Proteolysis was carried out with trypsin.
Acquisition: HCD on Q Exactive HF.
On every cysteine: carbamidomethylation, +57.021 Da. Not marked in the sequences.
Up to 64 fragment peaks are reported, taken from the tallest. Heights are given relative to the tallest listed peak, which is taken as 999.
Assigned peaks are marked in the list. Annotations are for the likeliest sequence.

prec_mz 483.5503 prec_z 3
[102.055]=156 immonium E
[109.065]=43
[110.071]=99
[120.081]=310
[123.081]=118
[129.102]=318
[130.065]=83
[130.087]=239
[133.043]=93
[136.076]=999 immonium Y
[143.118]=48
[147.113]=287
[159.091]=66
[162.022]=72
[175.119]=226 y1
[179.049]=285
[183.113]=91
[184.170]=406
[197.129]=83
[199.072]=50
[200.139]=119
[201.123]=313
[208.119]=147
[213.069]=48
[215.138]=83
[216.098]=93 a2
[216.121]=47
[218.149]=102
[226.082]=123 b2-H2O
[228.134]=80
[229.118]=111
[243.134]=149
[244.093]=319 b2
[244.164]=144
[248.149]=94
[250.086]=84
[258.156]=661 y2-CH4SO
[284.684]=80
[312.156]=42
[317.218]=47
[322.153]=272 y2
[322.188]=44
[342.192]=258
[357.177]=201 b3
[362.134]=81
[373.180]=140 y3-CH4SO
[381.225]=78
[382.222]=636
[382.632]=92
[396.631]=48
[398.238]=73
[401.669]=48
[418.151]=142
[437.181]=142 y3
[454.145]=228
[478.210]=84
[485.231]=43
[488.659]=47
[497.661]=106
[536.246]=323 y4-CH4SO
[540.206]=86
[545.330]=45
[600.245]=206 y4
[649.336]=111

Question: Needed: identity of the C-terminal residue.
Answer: Arginine [R].

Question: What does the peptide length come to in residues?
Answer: The peptide has 11 residues.

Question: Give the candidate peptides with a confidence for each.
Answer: NELESYIYDM[Oxidation]R, probability 99%

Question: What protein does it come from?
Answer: Heat shock protein Hsp70 (HSP70F, B7GE61), residues 625 to 635.

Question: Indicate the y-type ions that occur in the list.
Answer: y1, y2, y3 and y4.

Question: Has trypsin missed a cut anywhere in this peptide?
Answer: No missed sites.